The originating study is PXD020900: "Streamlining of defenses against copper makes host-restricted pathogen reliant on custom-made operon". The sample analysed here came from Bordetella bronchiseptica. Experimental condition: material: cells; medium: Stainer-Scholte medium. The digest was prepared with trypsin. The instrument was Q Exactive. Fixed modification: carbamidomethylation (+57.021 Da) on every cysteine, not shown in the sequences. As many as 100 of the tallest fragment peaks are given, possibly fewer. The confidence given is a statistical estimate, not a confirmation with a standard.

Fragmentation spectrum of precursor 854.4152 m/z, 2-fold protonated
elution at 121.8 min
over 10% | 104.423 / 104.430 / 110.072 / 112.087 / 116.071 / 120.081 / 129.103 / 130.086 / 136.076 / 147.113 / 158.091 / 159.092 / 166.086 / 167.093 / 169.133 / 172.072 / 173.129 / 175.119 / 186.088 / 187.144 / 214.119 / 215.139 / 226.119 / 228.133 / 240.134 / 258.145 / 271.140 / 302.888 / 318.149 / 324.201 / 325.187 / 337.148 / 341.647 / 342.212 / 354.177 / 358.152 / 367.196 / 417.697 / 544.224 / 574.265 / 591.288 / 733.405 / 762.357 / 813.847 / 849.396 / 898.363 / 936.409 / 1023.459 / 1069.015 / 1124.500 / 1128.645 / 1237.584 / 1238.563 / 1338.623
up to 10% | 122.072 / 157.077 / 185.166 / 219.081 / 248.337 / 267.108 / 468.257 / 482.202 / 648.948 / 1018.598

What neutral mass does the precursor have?
Result 1706.816 Da; calc: (m/z − 1.00728) × 2.

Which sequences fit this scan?
VNGVTLTSSSGNPGFDR
Estimated confidence: confident, 99%

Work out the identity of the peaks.
ion	m/z
R-NH3 immonium	112.087
F immonium	120.081
y1-NH3	158.091
internal NG	172.072
y1	175.119
internal TL-CO	187.144
b2	214.119
internal TL	215.139
internal GVT-H2O	240.134
internal GVT	258.145
b3	271.140
y5-NH3	574.265
y5	591.288
y7	762.357
y8	849.396
y9	936.409
y10	1023.459
y11	1124.500
y12	1237.584
y13	1338.623

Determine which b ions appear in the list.
b2 and b3.

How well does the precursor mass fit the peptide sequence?
Using the theoretical m/z of 854.4185, one obtains an error of -3.8 ppm.

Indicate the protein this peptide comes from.
Protein TolA (tolA, A0ABR4RJF9), residues 325 to 341.